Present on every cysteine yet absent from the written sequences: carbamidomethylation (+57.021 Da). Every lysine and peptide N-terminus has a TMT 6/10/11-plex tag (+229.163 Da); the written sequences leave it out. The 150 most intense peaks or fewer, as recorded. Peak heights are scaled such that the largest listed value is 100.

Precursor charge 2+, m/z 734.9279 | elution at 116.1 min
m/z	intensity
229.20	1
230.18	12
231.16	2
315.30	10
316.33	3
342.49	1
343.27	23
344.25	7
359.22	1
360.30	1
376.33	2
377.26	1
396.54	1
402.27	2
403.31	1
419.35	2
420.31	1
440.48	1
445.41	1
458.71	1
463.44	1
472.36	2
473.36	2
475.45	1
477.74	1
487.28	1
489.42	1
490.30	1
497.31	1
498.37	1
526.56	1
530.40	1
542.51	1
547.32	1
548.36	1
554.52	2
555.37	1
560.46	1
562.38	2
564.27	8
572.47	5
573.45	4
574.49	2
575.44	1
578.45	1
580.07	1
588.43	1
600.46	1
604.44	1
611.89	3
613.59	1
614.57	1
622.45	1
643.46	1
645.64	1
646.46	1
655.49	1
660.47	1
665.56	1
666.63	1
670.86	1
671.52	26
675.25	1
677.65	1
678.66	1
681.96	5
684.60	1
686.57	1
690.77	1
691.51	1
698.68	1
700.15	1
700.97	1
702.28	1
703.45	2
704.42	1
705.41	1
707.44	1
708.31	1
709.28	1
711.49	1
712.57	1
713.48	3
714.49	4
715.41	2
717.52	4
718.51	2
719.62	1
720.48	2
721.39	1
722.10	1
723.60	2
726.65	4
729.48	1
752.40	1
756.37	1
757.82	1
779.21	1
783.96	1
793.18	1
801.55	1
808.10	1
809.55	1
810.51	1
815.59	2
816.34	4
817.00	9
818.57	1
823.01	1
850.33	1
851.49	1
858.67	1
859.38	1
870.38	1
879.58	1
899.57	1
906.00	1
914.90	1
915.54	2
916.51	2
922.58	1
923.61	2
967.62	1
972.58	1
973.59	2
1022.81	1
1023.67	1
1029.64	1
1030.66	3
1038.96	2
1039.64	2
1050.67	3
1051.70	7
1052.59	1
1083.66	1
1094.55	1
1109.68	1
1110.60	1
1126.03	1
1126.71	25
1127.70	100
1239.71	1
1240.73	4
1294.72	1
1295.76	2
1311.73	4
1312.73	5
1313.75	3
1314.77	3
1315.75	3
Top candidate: LPGGPTGLQPFR
Probability: 0.90
Alternative assignments: none
PTMs: only the fixed ones; Formula: C65[13C]4H110N17[15N]O17; Intensity explained: 20%; Bond coverage: 4 of 11; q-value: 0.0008; Protein's organism: Homo sapiens; Observed mass: 1467.841 Da; Order not shown by the fragments: P2-G4, P5-T6, G7-Q9, P10-R12
What each peak is:
ion	m/z
a1	315.30
b1	343.27
y3	419.35
b4	554.52
b4+i	555.37
y11(2+)	564.27
y6	717.52
y6+i	718.51
b9	1050.67
y11	1126.71

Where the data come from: Origin (species): Homo sapiens. The sample: run type: fraction series; strain: Jurkat; material: cells; health: T-cell acute lymphoblastic leukemia cell line; time: 4 hours; tmt channels: vehicle (DMSO) x3, ALV1 1 µM, ALV2 1 µM; fraction: 9. Enzyme used for proteolysis: trypsin. Note that the data were acquired on Orbitrap Fusion Lumos with CID fragmentation. Fragments were measured at unit resolution, so match them within 0.5 m/z.